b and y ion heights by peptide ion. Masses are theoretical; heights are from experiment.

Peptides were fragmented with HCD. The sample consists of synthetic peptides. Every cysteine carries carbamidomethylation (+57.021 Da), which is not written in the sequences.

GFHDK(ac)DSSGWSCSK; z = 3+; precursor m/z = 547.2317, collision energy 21
1) 147.113 ... 4% <y1>
2) 234.145 ... 5% <y2>
3) 314.148 ... 3% <b5 2+>
4) 334.147 ... 24% <y5 2+>
5) 342.156 ... 1% <b3>
6) 362.658 ... 33% <y6 2+>
7) 371.661 ... 24% <b6 2+>
8) 394.175 ... 12% <y3>
9) 406.174 ... 44% <y7 2+>
10) 415.177 ... 33% <b7 2+>
11) 449.690 ... 33% <y8 2+>
12) 457.183 ... 2% <b4>
13) 458.693 ... 22% <b8 2+>
14) 481.208 ... 100% <y4>
15) 487.204 ... 13% <b9 2+>
16) 580.244 ... 19% <b10 2+>
17) 623.760 ... 3% <b11 2+>
18) 627.289 ... 6% <b5>
19) 667.287 ... 55% <y5>
20) 724.308 ... 96% <y6>
21) 742.315 ... 29% <b6>
22) 811.340 ... 39% <y7>
23) 829.348 ... 21% <b7>
24) 898.372 ... 17% <y8>
25) 916.380 ... 19% <b8>
26) 973.401 ... 29% <b9>

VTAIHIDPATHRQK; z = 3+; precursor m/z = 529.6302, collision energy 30
1) 147.113 ... 17% <y1>
2) 201.123 ... 26% <b2>
3) 272.160 ... 7% <b3>
4) 275.171 ... 2% <y2>
5) 284.669 ... 5% <y4 2+>
6) 335.193 ... 9% <y5 2+>
7) 375.711 ... 3% <b7 2+>
8) 419.238 ... 100% <y7 2+>
9) 424.237 ... 3% <b8 2+>
10) 431.272 ... 4% <y3>
11) 476.752 ... 4% <y8 2+>
12) 522.303 ... 11% <b5>
13) 533.294 ... 14% <y9 2+>
14) 568.331 ... 13% <y4>
15) 601.823 ... 65% <y10 2+>
16) 635.388 ... 3% <b6>
17) 656.860 ... 4% <b12 2+>
18) 658.365 ... 19% <y11 2+>
19) 669.379 ... 16% <y5>
20) 693.884 ... 54% <y12 2+>
21) 740.416 ... 4% <y6>
22) 744.408 ... 41% <y13 2+>
23) 750.414 ... 32% <b7>
24) 837.469 ... 29% <y7>
25) 918.504 ... 3% <b9>
26) 952.496 ... 10% <y8>
27) 1065.580 ... 7% <y9>

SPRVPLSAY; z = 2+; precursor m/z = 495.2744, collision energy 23
1) 182.081 ... 90% <y1>
2) 253.118 ... 39% <y2>
3) 269.161 ... 2% <b5 2+>
4) 325.703 ... 4% <b6 2+>
5) 340.150 ... 11% <y3>
6) 341.193 ... 2% <b3>
7) 369.219 ... 10% <b7 2+>
8) 404.737 ... 47% <b8 2+>
9) 440.262 ... 12% <b4>
10) 451.758 ... 1% <y8 2+>
11) 550.287 ... 10% <y5>
12) 649.356 ... 1% <y6>
13) 650.398 ... 34% <b6>
14) 737.430 ... 54% <b7>
15) 805.457 ... 1% <y7>
16) 808.468 ... 100% <b8>

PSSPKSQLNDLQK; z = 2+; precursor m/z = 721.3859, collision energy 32
1) 147.113 ... 51% <y1>
2) 185.092 ... 29% <b2>
3) 272.124 ... 28% <b3>
4) 275.171 ... 31% <y2>
5) 388.255 ... 37% <y3>
6) 503.282 ... 13% <y4>
7) 527.762 ... 42% <b10 2+>
8) 537.301 ... 16% <y9 2+>
9) 585.828 ... 100% <y10 2+>
10) 617.325 ... 25% <y5>
11) 629.344 ... 69% <y11 2+>
12) 648.333 ... 12% <b12 2+>
13) 672.859 ... 35% <y12 2+>
14) 712.362 ... 63% <b7>
15) 730.409 ... 15% <y6>
16) 825.446 ... 16% <b8>
17) 858.468 ... 16% <y7>
18) 945.500 ... 73% <y8>
19) 1054.516 ... 46% <b10>
20) 1073.595 ... 28% <y9>
21) 1167.600 ... 36% <b11>
22) 1170.648 ... 85% <y10>
23) 1257.680 ... 23% <y11>
24) 1344.712 ... 19% <y12>